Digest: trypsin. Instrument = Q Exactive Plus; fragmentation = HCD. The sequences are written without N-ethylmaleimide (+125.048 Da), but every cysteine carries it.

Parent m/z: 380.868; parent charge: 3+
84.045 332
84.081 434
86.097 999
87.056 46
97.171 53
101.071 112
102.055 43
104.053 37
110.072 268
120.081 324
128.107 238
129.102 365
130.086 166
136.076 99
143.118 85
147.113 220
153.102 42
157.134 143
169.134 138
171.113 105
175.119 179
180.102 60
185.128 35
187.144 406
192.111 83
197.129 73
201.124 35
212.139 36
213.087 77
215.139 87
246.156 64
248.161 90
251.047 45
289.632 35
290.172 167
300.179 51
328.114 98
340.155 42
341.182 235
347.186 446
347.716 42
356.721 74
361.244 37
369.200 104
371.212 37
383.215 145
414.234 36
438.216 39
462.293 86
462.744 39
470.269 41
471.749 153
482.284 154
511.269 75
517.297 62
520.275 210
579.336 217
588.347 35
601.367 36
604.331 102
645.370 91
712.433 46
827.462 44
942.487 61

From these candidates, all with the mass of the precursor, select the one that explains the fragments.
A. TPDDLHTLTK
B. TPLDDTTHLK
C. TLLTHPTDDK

Answer: A
The number of matched b and y ions is 13 for A, 5 for B and 3 for C.

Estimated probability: 0.99
Peak assignments:
  84.081 immonium K-17
  86.097 immonium L/I
  110.072 immonium H
  129.102 y1-18
  130.086 y1-17
  147.113 y1
  171.113 a2
  248.161 y2
  300.179 y5^2
  328.114 int PDD
  340.155 b6^2
  347.186 y9^3
  347.716 y6-18^2
  356.721 y6^2
  361.244 y3
  414.234 y7^2
  438.216 b8-18^2
  462.293 y4
  462.744 y8-18^2
  471.749 y8^2
  511.269 y9-18^2
  520.275 y9^2
  712.433 y6
  827.462 y7
  942.487 y8